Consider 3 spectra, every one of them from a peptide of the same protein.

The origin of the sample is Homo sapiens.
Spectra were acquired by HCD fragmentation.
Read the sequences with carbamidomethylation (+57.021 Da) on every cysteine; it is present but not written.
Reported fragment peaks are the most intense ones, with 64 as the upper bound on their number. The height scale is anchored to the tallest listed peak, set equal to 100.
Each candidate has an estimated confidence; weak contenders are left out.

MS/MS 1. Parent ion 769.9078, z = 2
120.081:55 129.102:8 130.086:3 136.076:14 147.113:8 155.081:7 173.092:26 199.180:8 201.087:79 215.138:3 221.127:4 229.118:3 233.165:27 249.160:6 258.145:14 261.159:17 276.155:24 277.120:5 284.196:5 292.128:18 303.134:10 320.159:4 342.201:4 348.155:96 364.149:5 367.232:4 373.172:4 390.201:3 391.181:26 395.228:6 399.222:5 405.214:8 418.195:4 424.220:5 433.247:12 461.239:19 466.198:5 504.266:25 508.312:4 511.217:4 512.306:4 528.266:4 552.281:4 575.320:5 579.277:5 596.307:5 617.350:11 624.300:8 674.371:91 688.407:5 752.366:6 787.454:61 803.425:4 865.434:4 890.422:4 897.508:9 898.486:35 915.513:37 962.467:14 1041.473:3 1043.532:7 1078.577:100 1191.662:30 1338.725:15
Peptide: AEFLYQIGLLDEK, 99%
Ion assignments:
120.081: Imm-F
129.102: y1-H2O+
130.086: y1-NH3+
136.076: Imm-Y
147.113: y1+
173.092: a2+
201.087: b2+
229.118: int. LD
233.165: int. FL-CO
258.145: y2-H2O+
261.159: int. FL
276.155: y2+
277.120: int. EF
284.196: int. IGL
292.128: int. YQ
320.159: a3+
342.201: int. LLD
348.155: b3+
373.172: y3-H2O+
390.201: int. EFL
391.181: y3+
399.222: int. GLLD
405.214: int. LYQ
424.220: int. FLY
433.247: a4+
461.239: b4+
504.266: y4+
552.281: int. FLYQ
596.307: a5+
617.350: y5+
624.300: b5+
674.371: y6+
752.366: b6+
787.454: y7+
897.508: y8-H2O+
898.486: y8-NH3+
915.513: y8+
1078.577: y9+
1191.662: y10+
1338.725: y11+

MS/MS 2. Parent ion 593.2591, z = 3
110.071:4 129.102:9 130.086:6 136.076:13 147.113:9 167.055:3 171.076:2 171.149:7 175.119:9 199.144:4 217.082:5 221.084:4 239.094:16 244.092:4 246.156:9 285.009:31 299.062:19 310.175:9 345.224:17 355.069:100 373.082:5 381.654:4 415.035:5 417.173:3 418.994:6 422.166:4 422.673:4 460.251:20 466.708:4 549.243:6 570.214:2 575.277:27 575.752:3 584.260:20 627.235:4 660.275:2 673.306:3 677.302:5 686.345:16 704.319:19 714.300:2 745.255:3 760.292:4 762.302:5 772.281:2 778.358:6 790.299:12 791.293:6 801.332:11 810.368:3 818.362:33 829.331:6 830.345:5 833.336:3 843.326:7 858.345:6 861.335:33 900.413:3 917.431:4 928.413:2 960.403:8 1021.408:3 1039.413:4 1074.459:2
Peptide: TDDTHGYAVNEDDVAR, 99%
Ion assignments:
110.071: Imm-H
136.076: Imm-Y
175.119: y1+
217.082: b2+
244.092: int. NE
246.156: y2+
345.224: y3+
422.166: b8-H2O++
460.251: y4+
570.214: b5+
575.277: y5+
627.235: b6+
673.306: y12++
704.319: y6+
762.302: a7+
790.299: b7+
801.332: y7-NH3+
818.362: y7+
830.345: y15-NH3++
833.336: a8+
843.326: b8-H2O+
861.335: b8+
917.431: y8+
960.403: b9+

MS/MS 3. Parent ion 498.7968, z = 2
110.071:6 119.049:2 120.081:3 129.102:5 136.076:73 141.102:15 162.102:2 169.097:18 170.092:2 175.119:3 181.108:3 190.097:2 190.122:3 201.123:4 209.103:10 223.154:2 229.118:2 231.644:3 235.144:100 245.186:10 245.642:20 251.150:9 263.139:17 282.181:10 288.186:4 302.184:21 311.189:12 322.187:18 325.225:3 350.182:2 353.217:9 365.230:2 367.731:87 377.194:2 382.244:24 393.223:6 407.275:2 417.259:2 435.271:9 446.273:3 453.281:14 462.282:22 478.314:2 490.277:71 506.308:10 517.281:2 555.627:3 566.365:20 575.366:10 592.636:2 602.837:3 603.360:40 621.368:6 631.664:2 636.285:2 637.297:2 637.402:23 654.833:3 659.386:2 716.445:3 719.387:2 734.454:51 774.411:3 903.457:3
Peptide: YVPAIAHLI, 99%
Ion assignments:
110.071: Imm-H
136.076: Imm-Y
141.102: int. PA-CO
169.097: int. PA
181.108: int. AH-CO
209.103: int. AH
223.154: int. HL-CO
235.144: a2+
245.186: y2+
251.150: int. HL
263.139: b2+
282.181: int. PAI
322.187: int. IAH
353.217: int. PAIA
367.731: y7++
382.244: y3+
393.223: int. AIAH
435.271: y4-H2O+
453.281: y4+
490.277: int. PAIAH
566.365: y5+
603.360: int. PAIAHL
637.402: y6+
734.454: y7+
Likely also present: NMQDLVEDLKNKYEDEINKR [z=5] - y1+ 175.119, y3+ 417.259, y5+ 659.386, y6+ 774.411, y7+ 903.457

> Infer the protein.
Probable serine carboxypeptidase CPVL (CPVL, Q9H3G5).

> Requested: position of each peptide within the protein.
TDDTHGYAVNEDDVAR (162-177), YVPAIAHLI (209-217), AEFLYQIGLLDEK (250-262).

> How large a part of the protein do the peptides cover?
Residue count: 38 covered of 476 total (8%).